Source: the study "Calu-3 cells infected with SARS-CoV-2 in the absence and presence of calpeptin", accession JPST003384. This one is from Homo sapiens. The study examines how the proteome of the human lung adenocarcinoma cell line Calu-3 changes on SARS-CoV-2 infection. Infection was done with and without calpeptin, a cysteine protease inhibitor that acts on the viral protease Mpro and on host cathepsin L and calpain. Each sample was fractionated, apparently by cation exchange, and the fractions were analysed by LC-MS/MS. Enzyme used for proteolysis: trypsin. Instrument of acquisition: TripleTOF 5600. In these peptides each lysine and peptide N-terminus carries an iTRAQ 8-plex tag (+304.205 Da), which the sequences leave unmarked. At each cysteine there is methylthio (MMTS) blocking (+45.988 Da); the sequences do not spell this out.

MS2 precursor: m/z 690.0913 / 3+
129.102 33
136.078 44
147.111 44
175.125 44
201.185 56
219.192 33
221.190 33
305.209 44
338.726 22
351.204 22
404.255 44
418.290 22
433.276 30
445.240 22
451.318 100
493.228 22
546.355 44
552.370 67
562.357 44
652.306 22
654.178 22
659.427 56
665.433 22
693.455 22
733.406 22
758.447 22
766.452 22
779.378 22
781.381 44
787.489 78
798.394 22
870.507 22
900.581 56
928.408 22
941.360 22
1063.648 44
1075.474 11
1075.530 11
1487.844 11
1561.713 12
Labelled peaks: 451.318 (y1+); 787.489 (b4+); 659.427 (b3+); 900.581 (b5+); 136.078 (Imm-Y); 546.355 (b2+); 562.357 (y2-H2O+); 1063.648 (b6+); 433.276 (b1+); 693.455 (y3+)
Possible peptides:
* QLLQLYLQALEK	0.99
Calculated monoisotopic mass: 2067.2553 Da | Precursor error: -1.6 ppm | Explained intensity: 38% | Bonds covered: 8 of 11 | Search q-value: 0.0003 | Protein: DNA fragmentation factor subunit alpha (DFFA, O00273) | Location: 190-201 | Organism: Homo sapiens | Precursor neutral mass: 2067.252 Da